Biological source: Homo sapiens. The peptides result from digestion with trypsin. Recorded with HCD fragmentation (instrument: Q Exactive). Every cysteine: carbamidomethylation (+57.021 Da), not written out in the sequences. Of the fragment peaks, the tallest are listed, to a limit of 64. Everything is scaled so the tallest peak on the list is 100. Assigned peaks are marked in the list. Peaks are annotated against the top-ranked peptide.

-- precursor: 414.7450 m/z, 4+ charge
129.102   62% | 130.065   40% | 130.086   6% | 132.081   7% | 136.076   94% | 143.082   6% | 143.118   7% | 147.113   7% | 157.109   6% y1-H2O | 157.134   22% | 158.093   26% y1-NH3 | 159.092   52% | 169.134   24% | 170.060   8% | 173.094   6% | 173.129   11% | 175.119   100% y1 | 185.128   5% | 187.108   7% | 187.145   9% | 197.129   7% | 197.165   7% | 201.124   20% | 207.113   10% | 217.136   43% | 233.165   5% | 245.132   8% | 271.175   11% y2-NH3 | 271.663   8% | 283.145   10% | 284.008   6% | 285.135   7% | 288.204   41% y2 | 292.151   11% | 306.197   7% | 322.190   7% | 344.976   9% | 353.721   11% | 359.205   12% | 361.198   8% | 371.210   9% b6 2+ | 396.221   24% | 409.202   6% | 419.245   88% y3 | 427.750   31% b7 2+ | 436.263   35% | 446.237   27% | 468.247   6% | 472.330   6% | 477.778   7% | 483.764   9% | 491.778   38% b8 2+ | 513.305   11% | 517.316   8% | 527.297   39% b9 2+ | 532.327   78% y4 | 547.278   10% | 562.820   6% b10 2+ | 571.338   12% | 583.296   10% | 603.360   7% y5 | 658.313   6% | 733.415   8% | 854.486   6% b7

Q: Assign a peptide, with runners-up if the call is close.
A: KIN[Deamidated]RPMLQAALMLR
Posterior probability: 95%

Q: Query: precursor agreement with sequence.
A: The calculated value is m/z 414.7416, and the resulting error is +8.1 ppm.